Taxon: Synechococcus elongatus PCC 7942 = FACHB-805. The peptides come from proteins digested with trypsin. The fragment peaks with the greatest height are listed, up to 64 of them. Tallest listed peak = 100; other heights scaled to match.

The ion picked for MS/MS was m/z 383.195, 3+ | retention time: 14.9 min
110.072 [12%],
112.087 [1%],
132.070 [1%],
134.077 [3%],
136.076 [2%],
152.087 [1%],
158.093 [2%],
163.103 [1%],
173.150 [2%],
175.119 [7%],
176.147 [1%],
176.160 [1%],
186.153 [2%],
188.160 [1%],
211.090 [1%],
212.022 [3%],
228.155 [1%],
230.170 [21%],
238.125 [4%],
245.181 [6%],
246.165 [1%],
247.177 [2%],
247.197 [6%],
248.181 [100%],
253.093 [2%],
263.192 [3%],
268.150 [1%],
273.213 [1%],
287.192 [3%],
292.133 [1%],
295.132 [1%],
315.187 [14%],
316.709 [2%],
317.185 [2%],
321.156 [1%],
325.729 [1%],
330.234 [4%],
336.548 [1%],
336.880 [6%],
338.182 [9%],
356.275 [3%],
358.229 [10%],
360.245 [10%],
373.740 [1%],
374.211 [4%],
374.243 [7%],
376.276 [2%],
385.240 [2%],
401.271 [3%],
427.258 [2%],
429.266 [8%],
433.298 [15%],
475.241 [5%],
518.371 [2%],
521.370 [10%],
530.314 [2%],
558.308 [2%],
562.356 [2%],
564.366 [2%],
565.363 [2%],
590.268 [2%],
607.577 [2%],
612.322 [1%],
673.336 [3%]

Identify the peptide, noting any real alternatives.
1. (+229.16)-GAAEDHYR	0.99

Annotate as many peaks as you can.
175.119 y1 +R, 338.182 y2 +Y, 475.241 y3 +H, 238.125 y3²⁺, 590.268 y4 +D, 287.192 b1 +(+229.16)-G, 358.229 b2 +A, 429.266 b3 +A, 558.308 b4 +E, 673.336 b5 +D, 158.093 y1-NH3, 321.156 y2-NH3, 330.234 a2, 401.271 a3, 530.314 a4, 110.072 immonium H, 112.087 immonium R-NH3, 136.076 immonium Y, 230.170 tag ion